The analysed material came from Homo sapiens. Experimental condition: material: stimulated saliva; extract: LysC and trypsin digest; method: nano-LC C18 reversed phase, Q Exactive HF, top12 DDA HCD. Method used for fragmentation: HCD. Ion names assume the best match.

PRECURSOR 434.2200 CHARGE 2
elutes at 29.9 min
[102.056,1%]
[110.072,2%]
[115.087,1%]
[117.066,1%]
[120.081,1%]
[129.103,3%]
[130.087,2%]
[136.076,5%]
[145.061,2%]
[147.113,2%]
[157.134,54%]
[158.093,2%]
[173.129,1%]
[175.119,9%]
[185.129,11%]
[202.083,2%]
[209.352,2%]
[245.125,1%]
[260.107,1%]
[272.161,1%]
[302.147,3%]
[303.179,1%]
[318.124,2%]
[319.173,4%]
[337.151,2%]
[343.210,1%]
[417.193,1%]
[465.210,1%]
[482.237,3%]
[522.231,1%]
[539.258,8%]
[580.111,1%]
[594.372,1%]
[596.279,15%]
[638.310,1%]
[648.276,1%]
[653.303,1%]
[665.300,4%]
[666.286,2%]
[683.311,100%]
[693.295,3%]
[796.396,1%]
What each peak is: 175.12 = y1 +R; 319.17 = y3 +GS; 482.24 = y4 +Y; 539.26 = y5 +G; 596.28 = y6 +G; 683.31 = y7 +S; 796.40 = y8 +I; 185.13 = b2 +AI; 272.16 = b3 +S; 158.09 = y1-NH3; 245.13 = y2-NH3; 302.15 = y3-NH3; 465.21 = y4-NH3; 522.23 = y5-NH3; 665.30 = y7-H2O; 666.29 = y7-NH3; 157.13 = a2; 117.07 = int(SG-CO); 145.06 = int(SG); 202.08 = int(SGG); 136.08 = imm Y
First choice: AISGGYGSR - 0.99
Chemical formula: C36H58N12O13
Calculated mass: 866.4246 Da
Precursor neutral mass: 866.425 Da
Order not fixed by the main ion series: G7-S8